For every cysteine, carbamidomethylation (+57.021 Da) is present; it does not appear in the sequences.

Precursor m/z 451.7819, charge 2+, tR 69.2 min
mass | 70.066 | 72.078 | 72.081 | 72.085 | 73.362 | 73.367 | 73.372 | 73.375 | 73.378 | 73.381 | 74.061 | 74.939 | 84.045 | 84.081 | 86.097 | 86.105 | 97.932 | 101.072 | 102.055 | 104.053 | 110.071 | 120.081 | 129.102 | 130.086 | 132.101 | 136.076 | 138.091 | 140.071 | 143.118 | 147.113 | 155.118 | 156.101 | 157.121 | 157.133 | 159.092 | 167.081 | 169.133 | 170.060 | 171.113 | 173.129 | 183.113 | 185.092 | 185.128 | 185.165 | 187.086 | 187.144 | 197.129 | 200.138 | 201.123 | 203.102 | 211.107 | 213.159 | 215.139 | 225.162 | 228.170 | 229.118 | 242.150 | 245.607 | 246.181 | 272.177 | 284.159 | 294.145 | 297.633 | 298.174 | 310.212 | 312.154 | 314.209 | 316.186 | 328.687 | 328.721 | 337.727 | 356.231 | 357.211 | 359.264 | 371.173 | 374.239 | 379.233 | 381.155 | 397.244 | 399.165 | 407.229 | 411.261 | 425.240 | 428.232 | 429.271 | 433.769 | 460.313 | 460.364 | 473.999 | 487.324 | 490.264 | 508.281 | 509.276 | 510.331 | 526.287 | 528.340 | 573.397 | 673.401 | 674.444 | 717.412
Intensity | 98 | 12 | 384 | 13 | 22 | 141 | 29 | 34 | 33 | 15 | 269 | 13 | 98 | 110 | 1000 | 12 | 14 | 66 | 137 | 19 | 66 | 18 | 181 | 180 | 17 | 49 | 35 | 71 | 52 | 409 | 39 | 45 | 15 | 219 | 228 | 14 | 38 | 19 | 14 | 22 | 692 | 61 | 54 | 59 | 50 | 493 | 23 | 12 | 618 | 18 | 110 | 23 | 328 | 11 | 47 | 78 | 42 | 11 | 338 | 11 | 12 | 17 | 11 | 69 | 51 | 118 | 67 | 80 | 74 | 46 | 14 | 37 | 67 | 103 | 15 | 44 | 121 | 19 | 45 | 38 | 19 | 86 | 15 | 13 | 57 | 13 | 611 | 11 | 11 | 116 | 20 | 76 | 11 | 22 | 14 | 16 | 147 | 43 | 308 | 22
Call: EVTITLVK - secure
Mods: none; Elemental formula: C41H75N9O13; Theoretical neutral mass: 901.5484 Da; Precursor error: +0.9 ppm; Explained intensity: 65%; Bond coverage: 6 of 7; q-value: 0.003; Protein: Uncharacterized protein (NEMVEDRAFT_v1g203270, A7RWN6); Residues: 1371-1378; Species: Nematostella vectensis
Identified fragments: 147.113 = y1, 246.181 = y2, 359.264 = y3, 460.313 = y4, 573.397 = y5, 674.444 = y6, 337.727 = y6(2+), 229.118 = b2, 129.102 = y1-H2O, 130.086 = y1-NH3, 228.170 = y2-H2O, 328.721 = y6-H2O(2+), 211.107 = b2-H2O, 312.154 = b3-H2O, 425.240 = b4-H2O, 526.287 = b5-H2O, 102.055 = a1, 201.123 = a2, 185.165 = internal-LV-CO, 187.144 = internal-TI-CO, 197.129 = internal-TI-H2O, 213.159 = internal-LV, 215.139 = internal-TI, 298.174 = internal-TIT-H2O, 314.209 = internal-VTI, 316.186 = internal-TIT, 429.271 = internal-TITL, 72.081 = Imm-V, 74.061 = Imm-T, 84.045 = Imm-E-H2O, 84.081 = Imm-K-NH3, 86.097 = Imm-L/I

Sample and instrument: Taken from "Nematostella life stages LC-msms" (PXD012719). The sample under study is from Nematostella vectensis. Digest: trypsin. The peptide ions were fragmented by HCD; the mass spectrometer was Q Exactive.